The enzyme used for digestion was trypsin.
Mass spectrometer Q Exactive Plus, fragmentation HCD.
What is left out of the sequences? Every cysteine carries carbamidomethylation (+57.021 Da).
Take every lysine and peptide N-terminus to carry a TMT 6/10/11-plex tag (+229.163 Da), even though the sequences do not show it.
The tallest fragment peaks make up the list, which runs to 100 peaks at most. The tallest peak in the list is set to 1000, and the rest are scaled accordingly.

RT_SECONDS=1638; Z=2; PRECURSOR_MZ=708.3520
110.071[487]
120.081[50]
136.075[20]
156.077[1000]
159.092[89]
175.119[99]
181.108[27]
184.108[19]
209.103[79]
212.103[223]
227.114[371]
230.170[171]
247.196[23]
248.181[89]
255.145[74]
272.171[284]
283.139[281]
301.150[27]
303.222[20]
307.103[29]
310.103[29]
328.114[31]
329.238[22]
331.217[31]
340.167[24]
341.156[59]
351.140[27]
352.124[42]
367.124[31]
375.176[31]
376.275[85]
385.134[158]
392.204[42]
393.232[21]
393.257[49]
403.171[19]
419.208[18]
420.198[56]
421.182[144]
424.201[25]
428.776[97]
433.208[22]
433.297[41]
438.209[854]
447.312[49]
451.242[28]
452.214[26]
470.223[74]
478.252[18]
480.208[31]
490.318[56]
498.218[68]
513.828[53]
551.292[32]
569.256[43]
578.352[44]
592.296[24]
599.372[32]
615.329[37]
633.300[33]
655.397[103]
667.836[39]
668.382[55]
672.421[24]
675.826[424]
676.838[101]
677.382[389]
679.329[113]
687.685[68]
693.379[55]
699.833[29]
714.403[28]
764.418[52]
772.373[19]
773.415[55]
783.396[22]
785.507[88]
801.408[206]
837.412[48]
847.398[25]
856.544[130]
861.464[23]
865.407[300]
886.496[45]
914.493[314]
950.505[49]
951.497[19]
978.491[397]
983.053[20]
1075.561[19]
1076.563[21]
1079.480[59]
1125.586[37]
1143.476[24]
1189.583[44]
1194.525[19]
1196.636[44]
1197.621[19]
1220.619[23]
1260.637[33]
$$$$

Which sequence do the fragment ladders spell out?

From precursor m/z 708.3520 and charge 2+, the neutral mass comes to 1414.689 Da.

y series, read from the C-terminus, starting from water plus a proton (19.018):
y1 156.077: +137.059 = H
y2 227.114: +71.037 = A
y3 341.156: +114.042 = N
y4 438.209: +97.053 = P
y5 551.292: +113.083 = L/I
From the final y ion to the full peptide (MH+): 864.40 = a gap, left open

The b ions, taken from the N-terminus, build up from a proton (1.007):
b1 331.217: +330.210 = T with the terminal +229.16
b2 478.252: +147.035 = M(+15.99)
b3 592.296: +114.044 = N
b4 679.329: +87.033 = S
b5 865.407: +186.078 = W
b6 978.491: +113.084 = L/I
b8 1189.583: +211.092 = a gap, perhaps N + P
From the end of the b ladder to the whole peptide (MH+, less water): 208.10 = a gap, perhaps A + H

With a calculated mass of 1414.687 Da, TM[Oxidation]NSWIPNAH is the matched peptide. Caveat: nothing in these steps tells L from I.

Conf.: very high
Assigned peaks: 110.071 [imm(H)] | 156.077 [y1] | 159.092 [imm(W)] | 184.108 [int PN-CO] | 209.103 [y2-H2O] | 212.103 [int PN] | 227.114 [y2] | 230.170 [cleaved tag] | 283.139 [int PNA] | 303.222 [a1] | 331.217 [b1] | 341.156 [y3] | 420.198 [y4-H2O] | 421.182 [y4-NH3] | 438.209 [y4] | 478.252 [b2] | 551.292 [y5] | 592.296 [b3] | 615.329 [b4-CH4SO] | 679.329 [b4] | 699.833 [precursor-NH3 2+] | 801.408 [b5-CH4SO] | 837.412 [a5] | 847.398 [b5-H2O] | 865.407 [b5] | 914.493 [b6-CH4SO] | 978.491 [b6] | 1125.586 [b8-CH4SO] | 1189.583 [b8]